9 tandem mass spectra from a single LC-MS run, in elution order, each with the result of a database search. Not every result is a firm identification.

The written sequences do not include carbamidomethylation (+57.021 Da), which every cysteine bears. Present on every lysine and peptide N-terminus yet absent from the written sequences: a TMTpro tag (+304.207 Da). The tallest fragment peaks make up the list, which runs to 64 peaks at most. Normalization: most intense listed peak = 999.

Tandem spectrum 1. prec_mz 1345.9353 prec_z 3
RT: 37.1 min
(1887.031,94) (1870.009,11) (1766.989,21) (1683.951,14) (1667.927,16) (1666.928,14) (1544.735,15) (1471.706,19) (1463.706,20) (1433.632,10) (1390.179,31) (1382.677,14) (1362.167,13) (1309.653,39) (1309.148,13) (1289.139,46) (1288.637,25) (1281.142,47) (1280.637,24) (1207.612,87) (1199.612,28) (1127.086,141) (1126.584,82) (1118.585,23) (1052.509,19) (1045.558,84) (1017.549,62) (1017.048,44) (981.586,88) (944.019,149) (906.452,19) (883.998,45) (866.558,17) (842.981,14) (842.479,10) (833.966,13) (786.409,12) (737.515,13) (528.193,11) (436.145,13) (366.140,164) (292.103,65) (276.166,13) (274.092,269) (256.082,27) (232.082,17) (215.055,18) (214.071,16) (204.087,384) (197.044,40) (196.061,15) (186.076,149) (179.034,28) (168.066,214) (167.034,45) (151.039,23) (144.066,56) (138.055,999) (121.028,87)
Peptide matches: {"KEDALN(HexNAc4Hex5Fuc1NeuAc2)ETR isolated at M+1": "90%"}
Calculated mass: 4033.7752 Da | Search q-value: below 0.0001 | Protein match: Clusterin (CLU, P10909) | Residues: 81-89 | Protein's organism: Homo sapiens | Precursor neutral mass: 4034.784 Da (M+1 peak)
Fragment matches: 138.055 is ox HexNAc fragment | 144.066 is ox HexNAc fragment | 168.066 is ox HexNAc-2H2O | 186.076 is ox HexNAc-H2O | 204.087 is ox HexNAc | 274.092 is ox NeuAc-H2O | 276.166 is y2 | 292.103 is ox NeuAc | 366.140 is ox HexHexNAc | 528.193 is ox Hex2HexNAc | 737.515 is b1 | 842.479 is Y0++ | 842.981 is Y0++ isotope | 866.558 is b2 | 944.019 is Y1++ | 981.586 is b3 | 1017.048 is Y1+Fuc++ | 1017.549 is Y1+Fuc++ isotope | 1045.558 is Y2++ | 1118.585 is Y2+Fuc++ | 1126.584 is Y3++ | 1127.086 is Y3++ isotope | 1207.612 is Y4++ | 1288.637 is Y5++ | 1289.139 is Y5++ isotope | 1683.951 is Y0 | 1887.031 is Y1

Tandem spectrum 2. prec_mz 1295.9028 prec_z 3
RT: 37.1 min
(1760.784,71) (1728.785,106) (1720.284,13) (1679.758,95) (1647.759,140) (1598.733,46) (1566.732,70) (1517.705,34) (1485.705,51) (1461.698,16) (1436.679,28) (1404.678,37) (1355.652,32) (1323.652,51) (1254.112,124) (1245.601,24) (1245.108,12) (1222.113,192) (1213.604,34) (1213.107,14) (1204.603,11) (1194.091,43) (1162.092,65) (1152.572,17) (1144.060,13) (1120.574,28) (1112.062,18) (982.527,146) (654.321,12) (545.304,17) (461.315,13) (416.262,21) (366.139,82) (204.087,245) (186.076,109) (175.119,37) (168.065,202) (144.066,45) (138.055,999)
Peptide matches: {"RGTFTDCALAN(HexNAc3Hex6)M(ox)TEQIR": "90%"}
Calculated mass: 3884.6874 Da | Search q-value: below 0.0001 | Protein match: Collagen alpha-2(VI) chain (COL6A2, P12110) | Residues: 130-146 | Protein's organism: Homo sapiens | Precursor neutral mass: 3884.687 Da
Fragment matches: 138.055 is ox HexNAc fragment | 144.066 is ox HexNAc fragment | 168.065 is ox HexNAc-2H2O | 175.119 is y1 | 186.076 is ox HexNAc-H2O | 204.087 is ox HexNAc | 366.139 is ox HexHexNAc | 416.262 is y3 | 461.315 is b1 | 545.304 is y4 | 982.527 is b6 | 1152.572 is Y0++ | 1213.604 is b8 | 1254.112 is Y1++ | 1355.652 is Y2++ | 1436.679 is Y3++ | 1517.705 is Y4++ | 1598.733 is Y5++

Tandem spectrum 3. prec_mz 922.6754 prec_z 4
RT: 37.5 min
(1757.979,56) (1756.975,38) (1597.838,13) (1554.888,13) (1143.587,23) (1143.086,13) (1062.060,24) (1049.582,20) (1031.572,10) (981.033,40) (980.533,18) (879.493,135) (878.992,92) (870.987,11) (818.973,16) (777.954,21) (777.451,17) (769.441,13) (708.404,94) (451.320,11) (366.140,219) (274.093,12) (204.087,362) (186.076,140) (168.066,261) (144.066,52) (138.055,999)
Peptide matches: {"GGNVTLPCK with an N-glycan of about 2134 Da, composition not settled": "90%"}
Precursor neutral mass: 3686.672 Da
Fragment matches: 138.055 is ox HexNAc fragment | 144.066 is ox HexNAc fragment | 168.066 is ox HexNAc-2H2O | 186.076 is ox HexNAc-H2O | 204.087 is ox HexNAc | 366.140 is ox HexHexNAc | 451.320 is y1 | 708.404 is y3 | 777.451 is Y0++ | 777.954 is Y0++ isotope | 878.992 is Y1++ | 879.493 is Y1++ isotope | 980.533 is Y2++ | 981.033 is Y2++ isotope | 1756.975 is Y1 | 1757.979 is Y1 isotope

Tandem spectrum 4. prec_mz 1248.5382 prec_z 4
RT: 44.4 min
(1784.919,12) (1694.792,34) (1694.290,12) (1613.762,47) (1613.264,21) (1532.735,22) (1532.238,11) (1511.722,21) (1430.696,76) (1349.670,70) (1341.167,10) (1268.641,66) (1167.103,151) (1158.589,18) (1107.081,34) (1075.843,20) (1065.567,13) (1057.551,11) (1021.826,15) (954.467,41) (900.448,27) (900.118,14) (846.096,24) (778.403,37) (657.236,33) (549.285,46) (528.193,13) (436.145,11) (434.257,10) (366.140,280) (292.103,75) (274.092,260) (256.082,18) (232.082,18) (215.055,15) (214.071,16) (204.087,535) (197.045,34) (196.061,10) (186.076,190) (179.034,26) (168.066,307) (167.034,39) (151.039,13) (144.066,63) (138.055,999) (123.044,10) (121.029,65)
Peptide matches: unidentified
Precursor neutral mass: 4990.124 Da

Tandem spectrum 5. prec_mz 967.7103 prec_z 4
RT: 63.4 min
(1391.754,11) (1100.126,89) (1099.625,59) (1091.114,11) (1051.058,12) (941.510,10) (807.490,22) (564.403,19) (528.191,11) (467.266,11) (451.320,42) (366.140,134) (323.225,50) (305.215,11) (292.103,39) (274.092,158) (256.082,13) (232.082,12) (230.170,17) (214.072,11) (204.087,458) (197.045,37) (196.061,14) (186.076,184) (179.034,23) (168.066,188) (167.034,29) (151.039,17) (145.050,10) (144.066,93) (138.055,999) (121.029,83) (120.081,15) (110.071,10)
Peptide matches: no peptide assigned
Precursor neutral mass: 3866.812 Da

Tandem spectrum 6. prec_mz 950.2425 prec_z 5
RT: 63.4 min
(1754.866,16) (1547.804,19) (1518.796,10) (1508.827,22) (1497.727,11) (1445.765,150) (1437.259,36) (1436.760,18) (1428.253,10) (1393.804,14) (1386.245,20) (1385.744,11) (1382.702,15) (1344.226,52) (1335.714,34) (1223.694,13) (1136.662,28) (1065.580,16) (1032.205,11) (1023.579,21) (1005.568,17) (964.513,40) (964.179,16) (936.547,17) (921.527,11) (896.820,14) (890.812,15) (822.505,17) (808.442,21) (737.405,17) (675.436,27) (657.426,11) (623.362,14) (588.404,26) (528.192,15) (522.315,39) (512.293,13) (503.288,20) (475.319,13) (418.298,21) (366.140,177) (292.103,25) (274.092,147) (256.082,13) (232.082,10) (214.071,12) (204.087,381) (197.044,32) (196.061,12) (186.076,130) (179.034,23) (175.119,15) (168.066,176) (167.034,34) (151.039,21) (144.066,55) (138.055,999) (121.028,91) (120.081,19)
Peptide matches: {"LGLSFNSISAVDN(HexNAc4Hex5Fuc1NeuAc1)GSLANTPHLR": "90%"}
Calculated mass: 4746.1713 Da | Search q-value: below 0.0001 | Protein match: Decorin (DCN, P07585) | Residues: 250-272 | Protein's organism: Homo sapiens | Precursor neutral mass: 4746.176 Da
Fragment matches: 120.081 is Imm-F | 138.055 is ox HexNAc fragment | 144.066 is ox HexNAc fragment | 168.066 is ox HexNAc-2H2O | 175.119 is y1 | 186.076 is ox HexNAc-H2O | 204.087 is ox HexNAc | 274.092 is ox NeuAc-H2O | 292.103 is ox NeuAc | 366.140 is ox HexHexNAc | 418.298 is b1 | 475.319 is b2 | 522.315 is y4 | 528.192 is ox Hex2HexNAc | 588.404 is b3 | 623.362 is y5 | 657.426 is b4-H2O | 675.436 is b4 | 737.405 is y6 | 808.442 is y7 | 822.505 is b5 | 921.527 is y8 | 936.547 is b6 | 964.179 is Y1+++ | 964.513 is Y1+++ isotope | 1005.568 is b7-H2O | 1023.579 is b7 | 1065.580 is y10 | 1136.662 is b8 | 1223.694 is b9 | 1344.226 is Y0++ | 1393.804 is b11 | 1445.765 is Y1++ | 1508.827 is b12 | 1518.796 is Y1+Fuc++

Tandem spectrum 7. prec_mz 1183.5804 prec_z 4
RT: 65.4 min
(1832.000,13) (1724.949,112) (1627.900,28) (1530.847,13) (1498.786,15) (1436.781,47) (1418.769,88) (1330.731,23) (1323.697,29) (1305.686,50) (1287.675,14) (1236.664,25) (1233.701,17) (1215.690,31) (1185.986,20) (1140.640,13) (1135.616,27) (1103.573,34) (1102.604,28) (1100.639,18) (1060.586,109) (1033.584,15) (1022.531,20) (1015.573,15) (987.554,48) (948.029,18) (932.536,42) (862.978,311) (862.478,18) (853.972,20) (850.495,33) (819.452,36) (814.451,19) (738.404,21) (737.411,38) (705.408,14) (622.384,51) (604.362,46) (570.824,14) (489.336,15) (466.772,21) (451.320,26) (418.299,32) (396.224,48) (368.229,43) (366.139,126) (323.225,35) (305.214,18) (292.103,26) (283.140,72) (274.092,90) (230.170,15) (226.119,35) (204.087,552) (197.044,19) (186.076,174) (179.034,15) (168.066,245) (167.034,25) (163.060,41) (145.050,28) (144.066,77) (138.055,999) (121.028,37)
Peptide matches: not identified
Precursor neutral mass: 4730.292 Da

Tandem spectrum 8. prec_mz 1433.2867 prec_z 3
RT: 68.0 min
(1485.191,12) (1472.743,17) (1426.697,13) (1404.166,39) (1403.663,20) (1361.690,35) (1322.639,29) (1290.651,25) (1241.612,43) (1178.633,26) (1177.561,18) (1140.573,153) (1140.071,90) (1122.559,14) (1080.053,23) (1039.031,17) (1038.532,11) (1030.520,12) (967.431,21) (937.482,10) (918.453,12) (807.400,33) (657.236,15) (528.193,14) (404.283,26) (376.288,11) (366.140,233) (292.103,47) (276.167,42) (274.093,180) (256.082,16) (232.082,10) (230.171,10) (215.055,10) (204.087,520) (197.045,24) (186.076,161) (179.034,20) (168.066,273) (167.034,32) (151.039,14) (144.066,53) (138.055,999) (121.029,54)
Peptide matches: {"VCQDCPLLAPLNDTR with an N-glycan of about 2222 Da, composition not settled": "90%"}
Precursor neutral mass: 4296.838 Da
Fragment matches: 138.055 is ox HexNAc fragment | 144.066 is ox HexNAc fragment | 168.066 is ox HexNAc-2H2O | 186.076 is ox HexNAc-H2O | 204.087 is ox HexNAc | 274.093 is ox NeuAc-H2O | 276.167 is y2 | 292.103 is ox NeuAc | 366.140 is ox HexHexNAc | 376.288 is a1 | 404.283 is b1 | 528.193 is ox Hex2HexNAc | 657.236 is ox HexHexNAcNeuAc | 807.400 is b4 | 967.431 is b5 | 1038.532 is Y0++ | 1039.031 is Y0++ isotope | 1140.071 is Y1++ | 1140.573 is Y1++ isotope | 1177.561 is b7 | 1241.612 is Y2++ | 1290.651 is b8 | 1322.639 is Y3++ | 1361.690 is b9 | 1403.663 is Y4++ | 1404.166 is Y4++ isotope

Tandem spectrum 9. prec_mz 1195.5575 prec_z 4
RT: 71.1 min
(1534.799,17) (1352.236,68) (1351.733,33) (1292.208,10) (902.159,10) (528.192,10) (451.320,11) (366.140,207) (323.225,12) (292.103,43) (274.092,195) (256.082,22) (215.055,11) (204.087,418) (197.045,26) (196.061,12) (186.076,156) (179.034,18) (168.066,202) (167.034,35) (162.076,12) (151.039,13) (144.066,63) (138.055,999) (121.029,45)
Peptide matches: none found
Precursor neutral mass: 4778.201 Da

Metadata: The sample is from Homo sapiens. Glycoproteomic profiling of human aortic valve leaflets to study extracellular matrix and proteoglycan (hyalectan) remodeling in calcific aortic valve disease. Control valves from transplant donors were compared with noncalcified and calcified regions of diseased valves, multiplexed by TMTpro labelling with a pooled reference channel. The enzyme used for digestion was trypsin. The fragmentation method was HCD, and the measurements were made on Orbitrap Ascend.